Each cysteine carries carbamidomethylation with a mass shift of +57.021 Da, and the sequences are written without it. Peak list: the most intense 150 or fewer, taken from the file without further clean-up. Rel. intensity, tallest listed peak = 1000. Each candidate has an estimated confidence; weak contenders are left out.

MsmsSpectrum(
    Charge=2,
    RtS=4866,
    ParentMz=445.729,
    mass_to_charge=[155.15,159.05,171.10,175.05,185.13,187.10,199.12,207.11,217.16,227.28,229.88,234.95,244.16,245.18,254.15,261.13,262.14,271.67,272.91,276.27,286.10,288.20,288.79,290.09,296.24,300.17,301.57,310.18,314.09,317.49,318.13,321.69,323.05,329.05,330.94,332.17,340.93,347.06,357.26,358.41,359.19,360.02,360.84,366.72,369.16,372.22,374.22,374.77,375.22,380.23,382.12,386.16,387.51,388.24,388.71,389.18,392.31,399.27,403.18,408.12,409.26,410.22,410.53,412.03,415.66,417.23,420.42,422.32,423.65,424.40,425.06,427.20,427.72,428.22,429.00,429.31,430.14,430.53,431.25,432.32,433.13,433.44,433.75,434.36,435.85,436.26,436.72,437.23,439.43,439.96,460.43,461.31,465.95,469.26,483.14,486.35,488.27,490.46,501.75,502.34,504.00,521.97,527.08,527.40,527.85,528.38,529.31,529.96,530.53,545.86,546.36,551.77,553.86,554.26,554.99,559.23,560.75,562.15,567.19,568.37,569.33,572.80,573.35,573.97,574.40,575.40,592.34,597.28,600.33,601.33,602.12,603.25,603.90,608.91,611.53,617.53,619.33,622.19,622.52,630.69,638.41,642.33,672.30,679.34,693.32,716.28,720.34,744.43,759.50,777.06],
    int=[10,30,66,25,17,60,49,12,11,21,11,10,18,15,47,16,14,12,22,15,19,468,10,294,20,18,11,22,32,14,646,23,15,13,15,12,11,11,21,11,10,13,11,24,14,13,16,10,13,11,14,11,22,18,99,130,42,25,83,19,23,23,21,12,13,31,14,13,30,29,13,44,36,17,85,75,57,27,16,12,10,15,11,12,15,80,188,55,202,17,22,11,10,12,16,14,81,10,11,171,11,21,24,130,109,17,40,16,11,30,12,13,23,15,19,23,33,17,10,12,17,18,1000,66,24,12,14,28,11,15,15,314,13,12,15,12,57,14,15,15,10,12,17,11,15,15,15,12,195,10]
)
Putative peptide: MWAVDLR, 99%
Matched intensity: 53%
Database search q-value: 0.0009
From protein: Rab-GAP TBC domain-containing protein (AB1Y20_022268, A0AB34JGK5)
Position in protein: 1263-1269
Precursor neutral mass: 889.443 Da
Peak assignments: 175.05 (y1) | 288.20 (y2) | 403.18 (y3) | 502.34 (y4) | 573.35 (y5) | 759.50 (y6) | 318.13 (b2) | 389.18 (b3) | 488.27 (b4) | 603.25 (b5) | 290.09 (a2) | 436.72 (precursor-H2O 2+) | 159.05 (immonium W)

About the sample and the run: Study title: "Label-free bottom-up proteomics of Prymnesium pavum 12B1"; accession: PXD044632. Organism(s): Prymnesium parvum. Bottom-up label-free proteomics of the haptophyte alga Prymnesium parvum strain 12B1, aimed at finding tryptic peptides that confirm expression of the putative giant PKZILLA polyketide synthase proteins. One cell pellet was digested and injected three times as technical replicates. Experimental condition: strain: 12B1; material: lyophilized cell pellet; extract: tryptic peptides (urea/SDS lysate). The protein sample was treated with trypsin for digestion. Fragmentation: CID; instrument: Orbitrap Fusion. Expect fragment mass errors of up to 0.5 m/z.